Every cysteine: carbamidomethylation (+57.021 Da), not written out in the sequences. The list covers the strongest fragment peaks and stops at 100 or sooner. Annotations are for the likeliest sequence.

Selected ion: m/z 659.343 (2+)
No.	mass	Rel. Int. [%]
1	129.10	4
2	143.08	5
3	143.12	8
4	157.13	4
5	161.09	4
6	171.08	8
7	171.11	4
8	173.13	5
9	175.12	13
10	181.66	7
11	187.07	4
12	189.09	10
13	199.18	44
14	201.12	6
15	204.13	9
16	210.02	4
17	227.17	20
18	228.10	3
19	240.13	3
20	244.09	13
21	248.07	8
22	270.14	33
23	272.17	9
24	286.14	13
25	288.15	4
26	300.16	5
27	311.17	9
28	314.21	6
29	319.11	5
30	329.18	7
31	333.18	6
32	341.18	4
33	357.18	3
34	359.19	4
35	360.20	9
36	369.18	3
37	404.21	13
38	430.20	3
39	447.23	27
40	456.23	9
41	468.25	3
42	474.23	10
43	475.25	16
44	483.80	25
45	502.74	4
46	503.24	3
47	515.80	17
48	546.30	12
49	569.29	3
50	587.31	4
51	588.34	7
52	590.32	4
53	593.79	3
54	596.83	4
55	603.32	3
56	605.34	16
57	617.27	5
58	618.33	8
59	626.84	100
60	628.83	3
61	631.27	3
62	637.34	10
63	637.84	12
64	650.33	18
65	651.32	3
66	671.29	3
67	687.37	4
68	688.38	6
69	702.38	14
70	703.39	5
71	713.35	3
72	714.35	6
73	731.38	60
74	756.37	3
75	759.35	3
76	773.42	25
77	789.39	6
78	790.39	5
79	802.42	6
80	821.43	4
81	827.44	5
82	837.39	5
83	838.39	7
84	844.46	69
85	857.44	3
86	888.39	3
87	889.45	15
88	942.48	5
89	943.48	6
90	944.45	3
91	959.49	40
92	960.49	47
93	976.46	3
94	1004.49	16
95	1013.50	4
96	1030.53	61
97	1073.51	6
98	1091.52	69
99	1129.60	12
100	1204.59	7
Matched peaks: 204.13 (y2), 333.18 (y3), 404.21 (y4), 475.25 (y5), 588.34 (y6), 702.38 (y7), 773.42 (y8), 844.46 (y9), 1004.49 (y10), 502.74 (y10++), 1091.52 (y11), 1204.59 (y12), 227.17 (b2), 314.21 (b3), 474.23 (b4), 129.10 (y1-H2O), 827.44 (y9-NH3), 1073.51 (y11-H2O), 593.79 (y12-H2O++), 456.23 (b4-H2O), 199.18 (a2), 650.33 (precursor-H2O++), 319.11 (int. SCA)
What it could be:
* ILSCAANLAAEGK (secure)
Calculated monoisotopic mass: 1316.6758 Da
Share of listed intensity explained: 32%
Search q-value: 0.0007
Measured neutral mass: 1316.671 Da
Probably mixed in: STVADLANVSGQR, 2+, precursor 659.34. Ions: 175.12 (y1), 189.09 (b2), 288.15 (b3), 359.19 (b4), 360.20 (y3), 447.23 (y4), 546.30 (y5), 731.38 (y7), 959.49 (y9), 1030.53 (y10), 1129.60 (y11)

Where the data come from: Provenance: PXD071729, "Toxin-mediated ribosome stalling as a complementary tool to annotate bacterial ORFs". The sample analysed here came from Mycobacterium tuberculosis H37Rv. Enzyme used for proteolysis: trypsin. Spectra were acquired on Orbitrap Eclipse.